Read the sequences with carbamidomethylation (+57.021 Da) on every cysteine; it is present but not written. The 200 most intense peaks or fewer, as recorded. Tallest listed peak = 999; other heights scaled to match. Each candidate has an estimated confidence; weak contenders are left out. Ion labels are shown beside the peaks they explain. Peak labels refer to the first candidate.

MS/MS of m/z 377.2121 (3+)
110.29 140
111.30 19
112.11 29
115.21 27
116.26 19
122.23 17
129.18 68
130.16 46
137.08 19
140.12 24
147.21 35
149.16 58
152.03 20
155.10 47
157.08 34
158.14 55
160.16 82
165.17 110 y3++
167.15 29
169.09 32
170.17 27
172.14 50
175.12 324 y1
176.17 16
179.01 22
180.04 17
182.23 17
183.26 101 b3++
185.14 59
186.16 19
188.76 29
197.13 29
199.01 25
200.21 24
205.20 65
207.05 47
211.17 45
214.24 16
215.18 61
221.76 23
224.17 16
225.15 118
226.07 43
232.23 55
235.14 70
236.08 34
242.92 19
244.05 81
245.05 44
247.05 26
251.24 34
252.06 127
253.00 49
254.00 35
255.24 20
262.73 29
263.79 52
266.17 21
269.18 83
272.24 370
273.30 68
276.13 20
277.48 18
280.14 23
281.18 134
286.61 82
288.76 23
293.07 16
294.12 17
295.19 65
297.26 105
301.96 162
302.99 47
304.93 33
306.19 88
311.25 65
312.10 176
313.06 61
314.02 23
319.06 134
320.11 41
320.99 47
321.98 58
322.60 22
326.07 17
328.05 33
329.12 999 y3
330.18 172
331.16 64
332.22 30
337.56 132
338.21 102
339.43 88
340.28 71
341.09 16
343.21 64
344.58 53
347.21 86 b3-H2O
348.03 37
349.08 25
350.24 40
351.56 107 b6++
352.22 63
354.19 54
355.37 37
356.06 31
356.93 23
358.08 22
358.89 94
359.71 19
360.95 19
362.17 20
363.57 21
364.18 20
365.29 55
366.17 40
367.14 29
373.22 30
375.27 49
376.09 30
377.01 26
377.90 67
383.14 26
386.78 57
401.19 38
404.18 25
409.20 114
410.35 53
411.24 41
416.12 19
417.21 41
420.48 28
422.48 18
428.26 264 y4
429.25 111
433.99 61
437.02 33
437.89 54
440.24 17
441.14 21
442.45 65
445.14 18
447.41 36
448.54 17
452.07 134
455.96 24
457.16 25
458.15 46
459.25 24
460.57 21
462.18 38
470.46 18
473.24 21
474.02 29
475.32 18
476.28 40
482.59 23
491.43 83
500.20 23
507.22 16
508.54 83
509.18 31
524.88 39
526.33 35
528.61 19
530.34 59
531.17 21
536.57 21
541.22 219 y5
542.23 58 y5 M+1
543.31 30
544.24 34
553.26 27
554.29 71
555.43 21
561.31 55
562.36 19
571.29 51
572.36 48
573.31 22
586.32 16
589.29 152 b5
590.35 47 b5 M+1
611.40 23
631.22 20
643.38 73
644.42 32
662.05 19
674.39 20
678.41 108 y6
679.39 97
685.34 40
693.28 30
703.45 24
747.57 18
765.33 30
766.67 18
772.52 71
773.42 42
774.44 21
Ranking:
1) LNHSHLVPGR | 0.99
Molecular formula: C49H80N18O13 | Explained intensity: 23% | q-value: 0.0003 | Observed mass: 1128.614 Da

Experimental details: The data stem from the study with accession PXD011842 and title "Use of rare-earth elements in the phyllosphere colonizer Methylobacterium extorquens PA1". Species of origin: Methylorubrum extorquens PA1. Experimental condition: strain: PA1; material: bacterial cells. Digest: trypsin. Instrument: Orbitrap Fusion (fragmentation by HCD). Fragment m/z values are accurate only to about 0.5.